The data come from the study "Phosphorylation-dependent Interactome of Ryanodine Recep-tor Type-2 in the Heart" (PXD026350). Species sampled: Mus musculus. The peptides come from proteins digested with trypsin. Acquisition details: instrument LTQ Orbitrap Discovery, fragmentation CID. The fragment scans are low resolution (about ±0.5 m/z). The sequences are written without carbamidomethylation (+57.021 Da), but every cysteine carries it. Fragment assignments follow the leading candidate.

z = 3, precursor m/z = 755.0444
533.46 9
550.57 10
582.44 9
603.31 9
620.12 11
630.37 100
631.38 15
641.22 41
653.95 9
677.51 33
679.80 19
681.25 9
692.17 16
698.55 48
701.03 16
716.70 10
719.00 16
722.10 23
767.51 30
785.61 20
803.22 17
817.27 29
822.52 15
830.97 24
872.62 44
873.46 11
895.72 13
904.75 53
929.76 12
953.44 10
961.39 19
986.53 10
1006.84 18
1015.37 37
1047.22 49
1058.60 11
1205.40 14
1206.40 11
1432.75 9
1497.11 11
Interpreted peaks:
y4 533.46
y5 630.37
y6 767.51
y11 1432.75
y11++ 716.70
y13++ 830.97
y14++ 904.75
y15++ 961.39
y15+++ 641.22
y17++ 1047.22
y17+++ 698.55
b14++ 817.27
a8 803.22
y8 or b10 1058.60
y9 or b11 1205.40
y5 isotope 631.38
Sequence: GLGDIM(ox)NNKVFYQHPNLMR
Reliability: confident, 99%
Mods: oxidation on M6
Formula: C99H155N29O28S2
Monoisotopic mass: 2262.1038 Da
Mass error: +3.4 ppm
Intensity explained: 55%
Backbone bonds with an ion: 8 of 18
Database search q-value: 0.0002
Observed mass: 2262.111 Da
Order not shown by the fragments: G1-L2, G3-D4, K9-Q13, N16-R19